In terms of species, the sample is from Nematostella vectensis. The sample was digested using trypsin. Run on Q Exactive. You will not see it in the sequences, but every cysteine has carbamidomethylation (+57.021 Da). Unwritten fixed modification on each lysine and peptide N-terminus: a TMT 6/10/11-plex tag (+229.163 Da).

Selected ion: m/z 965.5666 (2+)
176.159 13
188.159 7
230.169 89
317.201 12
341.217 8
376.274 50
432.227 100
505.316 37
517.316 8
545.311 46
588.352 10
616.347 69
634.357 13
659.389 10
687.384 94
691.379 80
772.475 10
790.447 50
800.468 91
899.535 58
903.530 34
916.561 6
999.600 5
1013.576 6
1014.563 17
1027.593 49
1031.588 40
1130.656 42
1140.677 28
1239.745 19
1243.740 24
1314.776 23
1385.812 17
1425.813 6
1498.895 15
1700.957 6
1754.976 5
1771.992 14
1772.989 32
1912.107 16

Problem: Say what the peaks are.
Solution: y1 376.274 | y2 505.316 | y3 634.357 | y4 691.379 | y5 790.447 | y6 903.530 | y7 1031.588 | y8 1130.656 | y9 1243.740 | y10 1314.776 | y11 1385.812 | y12 1498.895 | b1 317.201 | b2 432.227 | b3 545.311 | b4 616.347 | b5 687.384 | b6 800.468 | b7 899.535 | b8 1027.593 | b9 1140.677 | b10 1239.745 | b12 1425.813 | y7-H2O 1013.576 | y7-NH3 1014.563 | a3 517.316 | a4 588.352 | a5 659.389 | a6 772.475 | a8 999.600 | int(LVQ) 341.217 | tag ion 230.169

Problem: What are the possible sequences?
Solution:
- SDLAALVQLVGEEK (99%)

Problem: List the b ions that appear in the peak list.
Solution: b1, b2, b3, b4, b5, b6, b7, b8, b9, b10 and b12.

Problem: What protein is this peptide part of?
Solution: Uncharacterized protein (NEMVEDRAFT_v1g157977, A7RFN5), residues 467 to 480.

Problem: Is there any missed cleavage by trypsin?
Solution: None present.

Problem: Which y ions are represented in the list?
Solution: y1, y2, y3, y4, y5, y6, y7, y8, y9, y10, y11 and y12.